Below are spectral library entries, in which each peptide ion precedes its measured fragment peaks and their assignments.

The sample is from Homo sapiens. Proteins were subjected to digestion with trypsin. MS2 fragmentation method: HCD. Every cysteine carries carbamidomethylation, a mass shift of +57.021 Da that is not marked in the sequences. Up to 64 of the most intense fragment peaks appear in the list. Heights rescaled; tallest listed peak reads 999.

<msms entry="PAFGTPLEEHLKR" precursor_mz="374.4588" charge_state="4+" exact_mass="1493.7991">
<moz>110.072 115.088 120.082 129.103 141.103 153.103 169.098 175.120 183.150 186.125 191.119 197.130 211.145 214.620 215.140 221.105 225.125 226.120 238.120 243.135 249.100 251.152 255.146 263.146 267.110 277.184 283.142 288.009 288.136 303.216 309.157 314.152 316.168 328.168 332.700 340.191 341.200 341.706 345.194 350.148 357.195 358.070 359.068 378.143 385.189 396.153 397.222 402.216 406.227 416.301 430.210 456.227 462.769 463.278 474.238 491.227 509.238 511.297 553.360 622.323 664.395 682.404 811.447 924.536</moz>
<rel_int>308 97 185 100 336 120 508 999 663 85 83 73 233 190 317 85 86 137 102 227 208 146 88 125 116 346 167 105 149 692 121 90 265 81 256 95 140 118 278 113 77 226 78 446 150 103 601 186 212 813 372 545 509 223 221 118 133 238 676 85 94 623 474 158</rel_int>
<ion>"immonium H" "" "immonium F" "" "a2" "" "b2" "y1" "PL-CO internal" "" "" "" "PL internal" "" "LE-CO internal" "" "LE-H2O internal" "" "" "LE internal" "EH-H2O internal" "HL internal" "" "" "EH internal" "y4++" "" "" "" "y2" "" "" "b3" "" "y5-H2O++" "PLE internal" "y8+++" "y5++" "" "" "" "" "" "EEH-H2O internal" "" "EEH internal" "y6-H2O++" "" "y6++" "y3" "" "b5-H2O" "y7++" "" "b5" "" "LEEH internal" "y8++" "y4" "" "y5-H2O" "y5" "y6" "y7"</ion>
</msms>
Conf.: near certain, 99%

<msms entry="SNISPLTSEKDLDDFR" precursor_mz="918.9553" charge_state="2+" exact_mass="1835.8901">
<moz>120.081 157.061 158.152 175.119 183.149 185.056 199.309 201.123 202.082 205.630 240.133 270.144 280.133 287.170 294.951 312.190 315.166 322.187 357.176 365.326 384.188 385.172 402.200 403.198 405.932 437.215 441.569 454.979 496.983 499.255 528.264 552.240 569.574 577.765 612.329 613.290 665.324 670.338 709.350 709.839 718.356 752.872 753.368 761.871 780.351 818.414 908.448 910.442 1037.495 1086.542 1114.533 1115.511 1124.524 1126.509 1172.582 1180.323 1201.566 1225.568 1338.662 1400.704 1435.708 1515.724 1522.737 1832.554</moz>
<rel_int>12 14 11 76 19 20 12 76 543 11 14 23 13 62 38 23 331 999 31 16 72 94 260 18 17 209 19 19 20 17 19 54 18 16 23 31 170 23 63 48 817 32 36 388 120 96 94 160 72 23 94 24 253 24 63 20 71 247 30 63 681 246 185 20</rel_int>
<ion>"immonium F" "" "" "y1" "" "b2-NH3" "" "IS internal" "b2" "" "" "" "" "a3" "" "PLT internal" "b3" "y2" "" "" "b4-H2O" "b4-NH3" "b4" "" "" "y3" "" "" "" "b5" "PLTSE internal" "y4" "" "" "b6" "y10++" "y5" "" "y12-H2O++" "y12-NH3++" "y12++" "y13-H2O++" "y13-NH3++" "y13++" "y6" "y14++" "y7" "prec-NH3++" "y8" "" "" "" "y9" "" "b11" "" "" "y10" "y11" "b13" "y12" "b14" "y13" ""</ion>
</msms>
Conf.: near certain, 99%